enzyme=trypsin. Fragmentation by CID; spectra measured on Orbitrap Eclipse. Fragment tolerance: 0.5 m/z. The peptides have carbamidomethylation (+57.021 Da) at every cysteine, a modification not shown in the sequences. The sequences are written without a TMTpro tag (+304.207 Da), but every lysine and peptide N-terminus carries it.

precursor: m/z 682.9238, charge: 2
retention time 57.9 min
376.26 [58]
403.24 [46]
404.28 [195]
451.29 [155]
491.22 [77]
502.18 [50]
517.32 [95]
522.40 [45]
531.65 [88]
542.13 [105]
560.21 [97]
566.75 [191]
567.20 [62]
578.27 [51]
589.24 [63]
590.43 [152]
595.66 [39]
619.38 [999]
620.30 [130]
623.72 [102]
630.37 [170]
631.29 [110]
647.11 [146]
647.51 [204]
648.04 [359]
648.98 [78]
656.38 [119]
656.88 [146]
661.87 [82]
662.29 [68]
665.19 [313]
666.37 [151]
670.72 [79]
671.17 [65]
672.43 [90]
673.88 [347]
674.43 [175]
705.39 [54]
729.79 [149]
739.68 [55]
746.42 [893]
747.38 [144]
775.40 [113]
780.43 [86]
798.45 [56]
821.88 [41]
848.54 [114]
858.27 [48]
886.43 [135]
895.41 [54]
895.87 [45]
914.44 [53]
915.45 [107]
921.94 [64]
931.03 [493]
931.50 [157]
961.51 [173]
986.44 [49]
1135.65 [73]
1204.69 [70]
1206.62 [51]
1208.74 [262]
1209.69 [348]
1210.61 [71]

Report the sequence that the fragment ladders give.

The 2+ precursor ion, m/z 682.9238, has neutral mass 1363.833 Da.

y ions read from the C-terminal end; the starting point is water plus a proton (19.018):
y1 451.29: +432.27 = K(+304.21)
y2 522.40: +71.11 = A
y3 619.38: +96.98 = P
y5 848.54: +229.16 = a gap, perhaps D + N, or Q + T
y6 961.51: +112.97 = L/I
How far from the last y ion to MH+? 403.33 = V with the terminal +304.21

b series, N-terminal residue first, counted from a proton (1.007):
b1 404.28: +403.27 = V with the terminal +304.21
b2 517.32: +113.04 = L/I
b4 746.42: +229.10 = a gap, perhaps D + N, or Q + T
b6 914.44: +168.02 = a gap, perhaps A + P
From: last b ion; to: whole peptide (MH+ - H2O); difference: 432.39 = K(+304.21)

These singly charged ions give only part of the sequence: VL{229.10}PAK. L is written for L/I.

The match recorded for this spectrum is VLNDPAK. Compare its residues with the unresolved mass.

229.10 = ND (calculated 229.070)
The whole peptide comes to 1363.832 Da, against 1363.833 measured.

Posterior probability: 98%
Peak annotations: 619.38 y3, 746.42 b4, 673.88 p-H2O++, 404.28 b1, 961.51 y6, 451.29 y1, 747.38 b4 13C, 620.30 y3 13C, 848.54 y5, 517.32 b2, 376.26 a1, 914.44 b6, 522.40 y2